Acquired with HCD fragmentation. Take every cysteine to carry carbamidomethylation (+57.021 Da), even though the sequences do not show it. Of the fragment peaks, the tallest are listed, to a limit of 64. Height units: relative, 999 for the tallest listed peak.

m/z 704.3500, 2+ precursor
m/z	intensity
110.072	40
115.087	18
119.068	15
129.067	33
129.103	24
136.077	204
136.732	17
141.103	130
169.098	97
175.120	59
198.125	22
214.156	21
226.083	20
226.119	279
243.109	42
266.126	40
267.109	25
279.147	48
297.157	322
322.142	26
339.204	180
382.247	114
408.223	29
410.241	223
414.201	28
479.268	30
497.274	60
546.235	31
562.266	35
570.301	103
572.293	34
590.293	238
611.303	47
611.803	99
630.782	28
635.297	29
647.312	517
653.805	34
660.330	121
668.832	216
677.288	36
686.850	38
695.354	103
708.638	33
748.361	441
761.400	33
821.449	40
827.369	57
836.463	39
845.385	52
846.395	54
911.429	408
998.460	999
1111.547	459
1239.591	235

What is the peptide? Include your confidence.
* APQISYTGPSSSGR (prob. 0.99)

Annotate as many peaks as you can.
imm(Y) = 136.077, a2 = 141.103, b2 = 169.098, y1 = 175.120, internal PQ-28 = 198.125, internal PQ = 226.119, b3-18 = 279.147, b3 = 297.157, internal YTG = 322.142, internal PQI = 339.204, a4 = 382.247, b4 = 410.241, b5-18 = 479.268, b5 = 497.274, y6 = 590.293, y12-18^2 = 611.303, y7 = 647.312, y13^2 = 668.832, y8 = 748.361, y9 = 911.429, y10 = 998.460, y11 = 1111.547

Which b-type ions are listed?
b2, b3, b4 and b5.